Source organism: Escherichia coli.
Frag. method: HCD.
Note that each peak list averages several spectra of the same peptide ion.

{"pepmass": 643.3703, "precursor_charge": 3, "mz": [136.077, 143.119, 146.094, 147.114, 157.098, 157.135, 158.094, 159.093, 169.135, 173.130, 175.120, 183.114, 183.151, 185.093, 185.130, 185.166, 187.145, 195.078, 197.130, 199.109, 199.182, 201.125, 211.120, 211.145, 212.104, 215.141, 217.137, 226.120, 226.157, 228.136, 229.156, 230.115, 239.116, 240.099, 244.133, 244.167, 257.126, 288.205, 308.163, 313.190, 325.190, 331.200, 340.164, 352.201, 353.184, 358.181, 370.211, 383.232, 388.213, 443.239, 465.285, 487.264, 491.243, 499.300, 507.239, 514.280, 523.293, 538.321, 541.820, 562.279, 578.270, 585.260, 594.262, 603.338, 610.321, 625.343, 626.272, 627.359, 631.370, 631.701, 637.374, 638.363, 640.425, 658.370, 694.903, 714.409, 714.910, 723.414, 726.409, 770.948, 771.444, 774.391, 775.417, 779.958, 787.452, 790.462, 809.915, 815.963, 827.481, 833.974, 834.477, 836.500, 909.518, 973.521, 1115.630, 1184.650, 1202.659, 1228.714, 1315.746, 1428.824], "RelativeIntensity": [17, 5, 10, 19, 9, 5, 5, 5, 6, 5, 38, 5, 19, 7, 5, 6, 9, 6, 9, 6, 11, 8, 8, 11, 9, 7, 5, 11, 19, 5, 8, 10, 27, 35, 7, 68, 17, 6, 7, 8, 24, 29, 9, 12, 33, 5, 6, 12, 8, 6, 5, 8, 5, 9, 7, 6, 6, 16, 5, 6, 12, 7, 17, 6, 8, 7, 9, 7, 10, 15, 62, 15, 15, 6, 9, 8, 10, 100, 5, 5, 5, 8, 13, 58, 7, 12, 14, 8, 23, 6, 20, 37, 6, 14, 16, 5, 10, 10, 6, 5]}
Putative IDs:
1. QQIIGLAEVRDVFKSPK [almost certain, 99%]
Modified residues: none | Molecular formula: C87H146N24O25 | Theoretical neutral mass: 1927.0891 Da | Intensity explained: 50% | Bonds covered: 9 of 16 | Source protein: Translation initiation factor IF-2 (infB, P0A705) | Residues: 792-808 | Taxon: Escherichia coli
Marked peaks: 723.414: y13^2, 244.167: y2, 637.374: parent-H2O^3, 779.958: y14^2, 836.500: y15^2, 240.099: b2-NH3, 353.184: b3-NH3, 331.200: y3, 239.116: b2-H2O, 147.114: y1, 226.157: y2-H2O, 257.126: b2, 538.321: y9^2, 638.363: y11^2, 790.462: b14-H2O^2, 352.201: b3-H2O, 714.910: y13-H2O^2 M+1, 157.098: y3-H2O^2, 694.903: y12^2, 714.409: y13-H2O^2, 313.190: y3-H2O, 185.093: internal SP, 603.338: b11-H2O^2, 523.293: b5-NH3, 370.211: b3, 833.974: b15-H2O^2, 771.444: y14-NH3^2, 726.409: b13-H2O^2, 157.135: internal LA-CO, 465.285: b4-H2O, 770.948: y14-H2O^2, 185.130: internal LA